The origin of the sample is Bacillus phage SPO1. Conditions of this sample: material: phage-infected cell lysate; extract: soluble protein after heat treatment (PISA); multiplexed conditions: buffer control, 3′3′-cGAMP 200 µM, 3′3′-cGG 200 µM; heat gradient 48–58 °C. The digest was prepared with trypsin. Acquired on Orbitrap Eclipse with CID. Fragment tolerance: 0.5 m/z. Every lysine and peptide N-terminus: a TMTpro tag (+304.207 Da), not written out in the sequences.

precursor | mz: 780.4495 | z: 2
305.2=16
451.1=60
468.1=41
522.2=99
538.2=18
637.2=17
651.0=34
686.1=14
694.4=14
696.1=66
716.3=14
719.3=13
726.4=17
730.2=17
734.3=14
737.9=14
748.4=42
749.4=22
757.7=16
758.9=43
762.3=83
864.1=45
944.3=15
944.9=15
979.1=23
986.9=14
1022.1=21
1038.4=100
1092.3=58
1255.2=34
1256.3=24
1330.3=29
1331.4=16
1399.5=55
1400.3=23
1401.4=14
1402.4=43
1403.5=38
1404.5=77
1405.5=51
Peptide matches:
  YIDNLDAK, secure, 98%
Theoretical neutral mass: 1558.8852 Da | Precursor error: -0.5 ppm | Share of listed intensity explained: 37% | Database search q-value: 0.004 | Order taken from the database: N4-L5
Fragment ions: 1038.4 b6, 522.2 y2, 696.1 b3, 451.1 y1, 1092.3 y7, 864.1 y5, 468.1 b1, 979.1 y6, 637.2 y3